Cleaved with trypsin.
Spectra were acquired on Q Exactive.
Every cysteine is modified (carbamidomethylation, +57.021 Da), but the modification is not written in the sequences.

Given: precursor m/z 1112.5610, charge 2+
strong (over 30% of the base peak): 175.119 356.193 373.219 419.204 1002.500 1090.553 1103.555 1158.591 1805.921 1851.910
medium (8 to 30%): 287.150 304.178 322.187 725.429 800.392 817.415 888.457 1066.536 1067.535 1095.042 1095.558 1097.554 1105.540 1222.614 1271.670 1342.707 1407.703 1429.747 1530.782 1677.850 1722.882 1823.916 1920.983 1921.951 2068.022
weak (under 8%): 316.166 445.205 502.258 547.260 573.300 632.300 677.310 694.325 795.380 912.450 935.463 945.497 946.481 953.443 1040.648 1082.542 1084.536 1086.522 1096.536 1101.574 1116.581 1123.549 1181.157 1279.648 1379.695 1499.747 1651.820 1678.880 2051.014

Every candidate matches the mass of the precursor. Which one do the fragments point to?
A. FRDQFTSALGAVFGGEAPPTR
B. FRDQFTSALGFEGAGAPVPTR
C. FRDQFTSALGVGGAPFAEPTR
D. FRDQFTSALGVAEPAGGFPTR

The answer is FRDQFTSALGVGGAPFAEPTR, option C.

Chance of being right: 99%
Peak assignments: y1 (175.12), b2-NH3 (287.15), b2 (304.18), internal APF (316.17), y3-NH3 (356.19), y3 (373.22), b3 (419.20), internal PFAE (445.21), y4 (502.26), b4 (547.26), y5 (573.30), b5-NH3 (677.31), b5 (694.33), b6 (795.38), y7-NH3 (800.39), y7 (817.42), y8 (888.46), y9 (945.50), b8 (953.44), y10 (1002.50), b9 (1066.54), b9 isotope (1067.54), y11-NH3 (1084.54), a10 (1095.56), y11 (1101.57), parent-H2O++ (1103.56), b10-H2O (1105.54), b10 (1123.55), y12 (1158.59), b11 (1222.61), y13 (1271.67), b12 (1279.65), y14 (1342.71), b14 (1407.70), y15 (1429.75), y16 (1530.78), b16 (1651.82), y17 (1677.85), b17 (1722.88), y18 (1805.92), a18 (1823.92), b18 (1851.91), y19 (1920.98)